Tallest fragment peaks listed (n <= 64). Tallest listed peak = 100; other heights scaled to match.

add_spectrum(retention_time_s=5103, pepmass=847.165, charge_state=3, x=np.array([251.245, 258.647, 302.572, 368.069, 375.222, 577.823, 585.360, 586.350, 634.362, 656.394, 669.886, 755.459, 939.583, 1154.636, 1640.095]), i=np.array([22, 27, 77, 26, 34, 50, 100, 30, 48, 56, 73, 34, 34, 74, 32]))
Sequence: TTLLGAKPSVADIAVYALVAPLVEK
Assignment confidence: 90%
Other contenders: -
Theoretical neutral mass: 2538.4673 Da | Intensity explained: 70% | Bonds covered: 8 of 24 | Taxon: Aspergillus brasiliensis | Precursor neutral mass: 2538.473 Da | Stretches of unproven order: T1-D12, V15-Y16, A17-L18, P21-L22, V23-K25
Labelled peaks: 375.22 -> y3, 585.36 -> y5, 656.39 -> y6, 755.46 -> y7, 939.58 -> y9, 1154.64 -> b12, 577.82 -> b12(2+), 634.36 -> b13(2+), 669.89 -> b14(2+)

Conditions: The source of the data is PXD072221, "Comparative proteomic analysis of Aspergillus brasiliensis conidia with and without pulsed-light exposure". Source organism: Aspergillus brasiliensis CBS 101740. Experimental condition: strain: CBS 101740; material: conidia; treatment: untreated control; dose: 0 J/cm2. Digestion of the proteins employed trypsin. These spectra were measured on Q Exactive HF.